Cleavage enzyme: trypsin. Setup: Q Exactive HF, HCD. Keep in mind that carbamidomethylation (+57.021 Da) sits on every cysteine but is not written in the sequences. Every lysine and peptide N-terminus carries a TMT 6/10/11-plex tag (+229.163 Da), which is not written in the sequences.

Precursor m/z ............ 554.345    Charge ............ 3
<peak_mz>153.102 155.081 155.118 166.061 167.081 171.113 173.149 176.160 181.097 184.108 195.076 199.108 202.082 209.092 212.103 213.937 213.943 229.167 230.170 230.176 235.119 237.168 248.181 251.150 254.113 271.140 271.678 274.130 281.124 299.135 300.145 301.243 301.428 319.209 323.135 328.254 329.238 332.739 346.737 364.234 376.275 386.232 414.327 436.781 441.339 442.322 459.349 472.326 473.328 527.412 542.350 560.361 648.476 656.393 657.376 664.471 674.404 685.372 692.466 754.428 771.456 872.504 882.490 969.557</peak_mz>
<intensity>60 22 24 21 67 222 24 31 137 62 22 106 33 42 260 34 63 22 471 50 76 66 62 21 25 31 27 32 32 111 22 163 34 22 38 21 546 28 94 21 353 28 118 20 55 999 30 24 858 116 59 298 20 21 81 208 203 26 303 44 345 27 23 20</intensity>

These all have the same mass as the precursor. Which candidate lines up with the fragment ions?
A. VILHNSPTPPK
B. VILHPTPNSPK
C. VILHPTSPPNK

Answer: B
The b and y ion matches total 8 for A, 13 for B and 9 for C.

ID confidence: secure
Peaks accounted for: int PT-CO (171.11) | int PT-H2O (181.10) | int PN-CO (184.11) | int PT (199.11) | int NS (202.08) | int PN (212.10) | tag ion (230.17) | int HP (235.12) | y2 2+ (237.17) | int LH (251.15) | y3-H2O 2+ (271.68) | int PNS-H2O (281.12) | int PNS (299.14) | a1 (301.24) | b1 (329.24) | b4 2+ (346.74) | int ILH (364.23) | y1 (376.28) | y5 2+ (386.23) | a2 (414.33) | b6-H2O 2+ (436.78) | b2 (442.32) | y2 (473.33) | a3 (527.41) | y3-H2O (542.35) | y3 (560.36) | y4-H2O (656.39) | y4-NH3 (657.38) | a4 (664.47) | y4 (674.40) | b4 (692.47) | y5-NH3 (754.43) | y5 (771.46) | y6 (872.50) | y7 (969.56)